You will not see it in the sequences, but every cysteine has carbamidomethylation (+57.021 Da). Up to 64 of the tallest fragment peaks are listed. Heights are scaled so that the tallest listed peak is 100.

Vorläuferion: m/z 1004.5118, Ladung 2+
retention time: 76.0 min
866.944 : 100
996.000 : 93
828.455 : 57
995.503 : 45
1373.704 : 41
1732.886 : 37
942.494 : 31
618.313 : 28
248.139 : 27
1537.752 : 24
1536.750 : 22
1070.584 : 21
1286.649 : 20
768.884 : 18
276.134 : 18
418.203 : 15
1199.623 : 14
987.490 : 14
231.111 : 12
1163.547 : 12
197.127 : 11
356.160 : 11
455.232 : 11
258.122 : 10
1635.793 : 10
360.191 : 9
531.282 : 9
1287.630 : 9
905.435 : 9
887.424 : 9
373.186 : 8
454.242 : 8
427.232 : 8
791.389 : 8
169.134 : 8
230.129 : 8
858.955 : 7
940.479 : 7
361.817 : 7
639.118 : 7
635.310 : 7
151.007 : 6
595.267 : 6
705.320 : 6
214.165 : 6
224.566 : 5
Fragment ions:
y3 +NER 418.203
y4 +I 531.282
y5 +S 618.313
y7 +PI 828.455
y8 +N 942.494
y9 +K 1070.584
y10 +E 1199.623
y11 +S 1286.649
y12 +S 1373.704
y13 +Y 1536.750
y13^2 768.884
y15 +PV 1732.886
y15^2 866.944
y16^2 +F 940.479
b2 +QF 276.134
b3 +P 373.186
b5 +VY 635.310
b2-18 258.122
b3-17 356.160
b4-18 454.242
b4-17 455.232
b6-17 705.320
b10-17 1163.547
a2 248.139
precursor-18^2 995.503
precursor-17^2 996.000
internal PV-28 169.134
internal PV 197.127
internal PVY 360.191
y13+i 1537.752
Proposed peptide: QFPVYSSEKNPISINER
P(correct): 0.99
Chemical formula: C89H138N24O29 | Precursor mass error: +1.4 ppm | Matched intensity: 85% | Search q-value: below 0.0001 | Organism: Bacillus atrophaeus | Order taken from the database: P11-I12, N15-R17

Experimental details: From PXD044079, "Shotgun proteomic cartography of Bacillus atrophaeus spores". The sample is from Bacillus atrophaeus ATCC 9372. The sample: strain: ATCC 9372; material: spores; extract: SDS-PAGE single band, trypsin digest. The protease used was trypsin. MS instrument: Q Exactive HF.